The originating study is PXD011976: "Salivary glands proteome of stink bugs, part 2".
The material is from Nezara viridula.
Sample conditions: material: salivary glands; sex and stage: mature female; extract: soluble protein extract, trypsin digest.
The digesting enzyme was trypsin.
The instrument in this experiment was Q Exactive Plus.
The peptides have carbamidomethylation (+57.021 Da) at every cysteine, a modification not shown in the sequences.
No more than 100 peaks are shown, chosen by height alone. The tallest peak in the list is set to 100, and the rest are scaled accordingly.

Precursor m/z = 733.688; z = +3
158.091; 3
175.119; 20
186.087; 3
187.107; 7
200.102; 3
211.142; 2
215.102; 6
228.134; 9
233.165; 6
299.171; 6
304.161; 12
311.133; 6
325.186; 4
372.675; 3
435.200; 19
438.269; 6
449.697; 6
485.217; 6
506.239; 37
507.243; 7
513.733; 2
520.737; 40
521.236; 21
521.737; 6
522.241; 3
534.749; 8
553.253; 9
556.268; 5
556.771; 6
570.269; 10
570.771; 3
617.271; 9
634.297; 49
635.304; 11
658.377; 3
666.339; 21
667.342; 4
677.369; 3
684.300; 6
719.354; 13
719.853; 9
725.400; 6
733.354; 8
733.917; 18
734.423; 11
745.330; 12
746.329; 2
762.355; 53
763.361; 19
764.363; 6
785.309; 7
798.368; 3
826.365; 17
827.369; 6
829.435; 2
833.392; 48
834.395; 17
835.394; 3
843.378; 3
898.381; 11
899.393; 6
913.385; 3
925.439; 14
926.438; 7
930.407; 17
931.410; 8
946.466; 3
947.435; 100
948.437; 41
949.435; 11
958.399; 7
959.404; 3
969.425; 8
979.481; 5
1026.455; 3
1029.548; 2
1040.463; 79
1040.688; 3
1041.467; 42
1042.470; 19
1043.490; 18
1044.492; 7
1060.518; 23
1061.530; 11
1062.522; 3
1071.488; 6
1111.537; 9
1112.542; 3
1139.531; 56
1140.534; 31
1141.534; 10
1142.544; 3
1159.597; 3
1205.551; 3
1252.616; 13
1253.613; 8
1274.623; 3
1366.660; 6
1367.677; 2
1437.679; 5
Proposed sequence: AALCHLCVDVLNAQQAMER (secure)
PTMs: only the fixed ones
Chemical formula: C90H151N29O29S3
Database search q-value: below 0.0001
Species: Nezara viridula
Precursor neutral mass: 2198.042 Da
Residues the ladder does not order: A1-H5
Marked peaks: 947.435 = y8 | 1040.463 = b9 | 1139.531 = b10 | 762.355 = y6 | 634.297 = y5 | 833.392 = y7 | 1041.467 = b9 13C | 948.437 = y8 13C | 520.737 = b9^2+ | 506.239 = y4 | 1140.534 = b10 13C | 1060.518 = y9 | 521.236 = b9^2+ 13C | 666.339 = b6 | 175.119 = y1 | 435.200 = y3 | 1042.470 = b9 13C2 | 763.361 = y6 13C | 1043.490 = y9-NH3 | 834.395 = y7 13C | 930.407 = y8-NH3 | 826.365 = b7 | 925.439 = b8 | 719.354 = b13^2+ | 1252.616 = b11 | 745.330 = y6-NH3 | 304.161 = y2 | 635.304 = y5 13C | 1061.530 = y9 13C | 949.435 = y8 13C2 | 1141.534 = b10 13C2 | 570.269 = b10^2+ | 553.253 = b5 | 719.853 = b13^2+ 13C | 228.134 = internal LN | 617.271 = y5-NH3 | 1111.537 = a10 | 931.410 = y8-NH3 13C | 1253.613 = b11 13C | 507.243 = y4 13C | 926.438 = b8 13C | 187.107 = internal VD-CO | 1044.492 = y9-NH3 13C | 764.363 = y6 13C2 | 827.369 = b7 13C | 215.102 = internal VD | 521.737 = b9^2+ 13C2 | 299.171 = internal LNA | 1366.660 = b12 | 667.342 = b6 13C | 1112.542 = a10 13C | 835.394 = y7 13C2 | 200.102 = internal AQ | 570.771 = b10^2+ 13C | 372.675 = y6-H2O^2+ | 1159.597 = y10 | 798.368 = a7 | 1274.623 = y11 | 158.091 = y1-NH3 | 1142.544 = b10 13C3 | 522.241 = b9^2+ 13C3 | 186.087 = internal NA | 746.329 = y6-NH3 13C